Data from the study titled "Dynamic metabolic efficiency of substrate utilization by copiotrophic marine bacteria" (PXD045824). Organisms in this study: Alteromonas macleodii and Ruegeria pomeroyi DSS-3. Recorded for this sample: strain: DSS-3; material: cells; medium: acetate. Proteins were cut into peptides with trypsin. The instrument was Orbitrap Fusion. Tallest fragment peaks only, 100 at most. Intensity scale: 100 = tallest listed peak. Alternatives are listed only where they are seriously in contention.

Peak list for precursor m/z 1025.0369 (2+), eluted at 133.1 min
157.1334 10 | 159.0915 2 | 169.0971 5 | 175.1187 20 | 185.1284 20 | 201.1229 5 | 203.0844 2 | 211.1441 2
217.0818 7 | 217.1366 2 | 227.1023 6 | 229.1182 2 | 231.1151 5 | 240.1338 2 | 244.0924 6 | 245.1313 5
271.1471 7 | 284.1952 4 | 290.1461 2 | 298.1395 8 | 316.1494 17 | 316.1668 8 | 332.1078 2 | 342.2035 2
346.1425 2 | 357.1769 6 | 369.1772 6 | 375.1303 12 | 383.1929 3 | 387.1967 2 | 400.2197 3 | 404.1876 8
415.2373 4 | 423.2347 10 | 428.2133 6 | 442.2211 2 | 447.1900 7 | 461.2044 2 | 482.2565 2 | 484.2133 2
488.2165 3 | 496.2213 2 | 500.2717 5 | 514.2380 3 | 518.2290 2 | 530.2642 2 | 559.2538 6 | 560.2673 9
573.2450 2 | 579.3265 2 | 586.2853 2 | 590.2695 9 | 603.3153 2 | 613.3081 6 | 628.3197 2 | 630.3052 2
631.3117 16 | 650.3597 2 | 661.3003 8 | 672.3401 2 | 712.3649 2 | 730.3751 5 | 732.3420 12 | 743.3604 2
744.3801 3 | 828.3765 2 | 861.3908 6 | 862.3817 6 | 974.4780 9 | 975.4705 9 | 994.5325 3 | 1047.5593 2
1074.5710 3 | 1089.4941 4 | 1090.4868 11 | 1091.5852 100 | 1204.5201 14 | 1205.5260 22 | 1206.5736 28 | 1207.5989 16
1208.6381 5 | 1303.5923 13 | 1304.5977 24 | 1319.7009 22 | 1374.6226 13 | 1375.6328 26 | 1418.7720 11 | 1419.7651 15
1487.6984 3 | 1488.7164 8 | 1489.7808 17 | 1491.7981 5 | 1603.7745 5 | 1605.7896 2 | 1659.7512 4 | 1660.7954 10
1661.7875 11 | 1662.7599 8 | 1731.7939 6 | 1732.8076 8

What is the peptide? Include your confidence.
TDVMLAVLDPGTSVAGVFTR
Conf.: 99%

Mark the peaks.
175.1187: y_1
217.0818: b_2
284.1952: int. LAV
298.1395: b_3-H2O
316.1494: b_3
346.1425: int. DVM
383.1929: int. LDPG
415.2373: int. VMLA
423.2347: y_3
447.1900: b_4
560.2673: b_5
579.3265: y_5
603.3153: a_6
613.3081: b_6-H2O
631.3117: b_6
650.3597: y_6
712.3649: b_7-H2O
730.3751: b_7
994.5325: y_10
1074.5710: y_11-NH3
1091.5852: y_11
1319.7009: y_13
1418.7720: y_14
1419.7651: y_14 13C
1489.7808: y_15
Looks chimeric with: ALMAGDLAVDDLEAAWNDR, 2+, precursor 1023.48. Ions: b_2 185.1284, y_2 290.1461, b_3 316.1668, y_3 404.1876, b_6 559.2538, y_4 590.2695, y_5 661.3003, b_7 672.3401, y_6 732.3420, y_9 1089.4941, y_10 1204.5201, y_11 1303.5923, y_12 1374.6226, y_15 1659.7512